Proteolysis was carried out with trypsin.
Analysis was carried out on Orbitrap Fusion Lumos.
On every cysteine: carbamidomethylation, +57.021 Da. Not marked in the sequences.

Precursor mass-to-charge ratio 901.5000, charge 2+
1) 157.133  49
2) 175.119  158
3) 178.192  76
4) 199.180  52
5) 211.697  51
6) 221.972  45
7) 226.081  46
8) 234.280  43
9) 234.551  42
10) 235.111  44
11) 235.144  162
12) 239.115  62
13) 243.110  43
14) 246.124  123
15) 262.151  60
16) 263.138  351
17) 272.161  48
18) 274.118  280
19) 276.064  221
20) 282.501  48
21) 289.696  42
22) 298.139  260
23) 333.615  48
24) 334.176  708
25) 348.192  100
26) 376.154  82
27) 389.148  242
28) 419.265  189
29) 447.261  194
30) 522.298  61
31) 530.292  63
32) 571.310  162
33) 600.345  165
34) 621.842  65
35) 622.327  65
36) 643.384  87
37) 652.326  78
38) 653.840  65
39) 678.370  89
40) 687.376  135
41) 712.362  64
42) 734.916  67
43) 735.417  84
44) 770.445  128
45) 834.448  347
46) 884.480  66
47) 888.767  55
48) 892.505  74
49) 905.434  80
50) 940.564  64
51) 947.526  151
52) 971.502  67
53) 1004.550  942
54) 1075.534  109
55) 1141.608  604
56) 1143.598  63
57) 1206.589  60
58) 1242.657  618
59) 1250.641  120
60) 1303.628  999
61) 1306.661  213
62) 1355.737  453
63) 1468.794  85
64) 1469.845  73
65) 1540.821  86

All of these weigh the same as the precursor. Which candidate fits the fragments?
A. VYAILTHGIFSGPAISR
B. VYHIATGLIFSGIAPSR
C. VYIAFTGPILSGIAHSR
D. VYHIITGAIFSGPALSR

Option A: VYAILTHGIFSGPAISR. Matching the b and y ions to the spectrum gives 16 for A, 8 for B, 7 for C and 8 for D.

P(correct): 0.99
Marked peaks: y1 (175.119) | a2 (235.144) | internal TH (239.115) | y2 (262.151) | b2 (263.138) | internal AIS (272.161) | b3 (334.176) | internal YAI (348.192) | a4 (419.265) | b4 (447.261) | y11++ (571.310) | y6 (600.345) | b6-H2O (643.384) | y13++ (678.370) | y7 (687.376) | y14++ (734.916) | y14++ 13C (735.417) | y8 (834.448) | prec-H2O++ (892.505) | y9 (947.526) | y10 (1004.550) | y11 (1141.608) | y12 (1242.657) | y13 (1355.737)